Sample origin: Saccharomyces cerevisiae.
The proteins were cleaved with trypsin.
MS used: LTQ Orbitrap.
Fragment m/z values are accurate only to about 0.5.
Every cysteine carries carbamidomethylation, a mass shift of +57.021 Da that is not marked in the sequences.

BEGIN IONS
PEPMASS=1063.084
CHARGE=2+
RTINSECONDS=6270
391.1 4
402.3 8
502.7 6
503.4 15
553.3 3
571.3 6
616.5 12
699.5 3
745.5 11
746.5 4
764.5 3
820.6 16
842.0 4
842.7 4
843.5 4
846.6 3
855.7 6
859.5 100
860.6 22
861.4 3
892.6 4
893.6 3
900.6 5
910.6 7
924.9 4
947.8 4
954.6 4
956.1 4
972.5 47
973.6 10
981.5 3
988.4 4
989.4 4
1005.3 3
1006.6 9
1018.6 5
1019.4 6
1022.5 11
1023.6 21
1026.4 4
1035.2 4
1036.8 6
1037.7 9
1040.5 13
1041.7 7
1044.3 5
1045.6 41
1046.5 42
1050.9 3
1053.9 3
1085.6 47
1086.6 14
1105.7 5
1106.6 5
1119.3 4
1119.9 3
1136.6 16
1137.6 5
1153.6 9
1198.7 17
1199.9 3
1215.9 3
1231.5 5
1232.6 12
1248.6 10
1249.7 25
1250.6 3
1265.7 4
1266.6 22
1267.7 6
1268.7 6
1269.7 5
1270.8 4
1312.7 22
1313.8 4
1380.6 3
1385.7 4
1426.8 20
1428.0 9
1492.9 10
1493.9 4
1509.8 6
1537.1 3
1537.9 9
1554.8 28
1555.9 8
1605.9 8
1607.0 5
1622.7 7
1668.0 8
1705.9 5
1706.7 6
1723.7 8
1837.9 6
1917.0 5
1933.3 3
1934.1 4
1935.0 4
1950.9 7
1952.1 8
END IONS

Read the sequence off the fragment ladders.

Precursor: m/z 1063.084; charge: 2+; neutral mass: 2124.153 Da.

y series, C-terminal end first, starting from the mass of water plus a proton (19.018):
y 402.3: +383.3 = a stretch of undetermined residues
y 503.4: +101.1 = T
y 616.5: +113.1 = L/I
y 745.5: +129.0 = E
y 859.5: +114.0 = N
y 972.5: +113.0 = L/I
y 1085.6: +113.1 = L/I
y 1198.7: +113.1 = L/I
y 1312.7: +114.0 = N
y 1426.8: +114.1 = N
y 1554.8: +128.0 = K/Q
y 1668.0: +113.2 = L/I
Last y ion to whole peptide (MH+): 457.2 = a stretch of undetermined residues

b ladder (N-terminus first), start = proton (1.007):
b 571.3: +570.3 = a stretch of undetermined residues
b 699.5: +128.2 = K/Q
b 1040.5: +341.0 = a stretch of undetermined residues
b 1153.6: +113.1 = L/I
b 1266.6: +113.0 = L/I
b 1509.8: +243.2 = a mass that would fit D + K/Q, or E + N, or G + W, or R + S
b 1723.7: +213.9 = a mass that would fit D + V, or L/I + T
b 1837.9: +114.2 = N
b 1950.9: +113.0 = L/I
The last b ion falls 156.3 short of MH+ minus water, which corresponds to R

That gives [457.2 Da]L(K/Q)NNLLLNELTNLR; these steps do not settle the rest. I and L are not distinguished.

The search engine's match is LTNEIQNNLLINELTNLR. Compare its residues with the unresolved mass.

LTNE accounts for the 457.2 gap (calc. 457.217).
Total: 2124.154 Da calculated, 2124.153 Da from the precursor.

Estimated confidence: secure
Interpreted peaks: 402.3 y3 | 503.4 y4 | 553.3 b5-18 | 571.3 b5 | 616.5 y5 | 699.5 b6 | 745.5 y6 | 746.5 y6 isotope | 859.5 y7 | 860.6 y7 isotope | 954.6 y8-18 | 956.1 y16^2 | 972.5 y8 | 973.6 y8 isotope | 1006.6 y17^2 | 1022.5 b9-18 | 1023.6 b9-17 | 1040.5 b9 | 1041.7 b9 isotope | 1085.6 y9 | 1086.6 y9 isotope | 1136.6 b10-17 | 1137.6 b10-17 isotope | 1153.6 b10 | 1198.7 y10 | 1199.9 y10 isotope | 1248.6 b11-18 | 1249.7 b11-17 | 1250.6 b11-17 isotope | 1266.6 b11 | 1267.7 b11 isotope | 1312.7 y11 | 1313.8 y11 isotope | 1426.8 y12 | 1492.9 b13-17 | 1493.9 b13-17 isotope | 1509.8 b13 | 1537.9 y13-17 | 1554.8 y13 | 1555.9 y13 isotope | 1605.9 b14-17 | 1607.0 b14-17 isotope | 1668.0 y14 | 1705.9 b15-18 | 1723.7 b15 | 1837.9 b16 | 1950.9 b17 | 1952.1 b17 isotope